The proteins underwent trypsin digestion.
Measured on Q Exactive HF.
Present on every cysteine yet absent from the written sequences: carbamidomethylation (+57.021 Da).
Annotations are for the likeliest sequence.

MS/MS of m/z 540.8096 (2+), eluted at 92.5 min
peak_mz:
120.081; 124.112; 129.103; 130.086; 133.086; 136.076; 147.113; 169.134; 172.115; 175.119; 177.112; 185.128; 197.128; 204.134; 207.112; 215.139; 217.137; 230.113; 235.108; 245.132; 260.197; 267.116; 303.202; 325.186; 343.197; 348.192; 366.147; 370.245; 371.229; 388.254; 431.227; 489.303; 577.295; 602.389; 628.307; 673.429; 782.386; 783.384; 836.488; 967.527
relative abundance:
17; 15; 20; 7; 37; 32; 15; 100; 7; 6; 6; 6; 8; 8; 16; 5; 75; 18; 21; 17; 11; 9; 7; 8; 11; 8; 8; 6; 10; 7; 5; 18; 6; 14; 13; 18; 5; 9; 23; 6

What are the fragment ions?
y1 at 147.113 | y2 at 260.197 | y3 at 388.254 | y4 at 489.303 | y5 at 602.389 | y6 at 673.429 | y7 at 836.488 | y8 at 967.527 | b2 at 245.132 | y1-18 at 129.103 | y1-17 at 130.086 | y3-18 at 370.245 | y3-17 at 371.229 | a2 at 217.137 | int(LTQ-18) at 325.186 | int(LTQ) at 343.197 | int(YAL) at 348.192 | int(MYA) at 366.147 | immonium Y at 136.076

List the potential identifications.
#1 IMYALTQIK (prob. 99%)

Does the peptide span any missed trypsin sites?
It has none.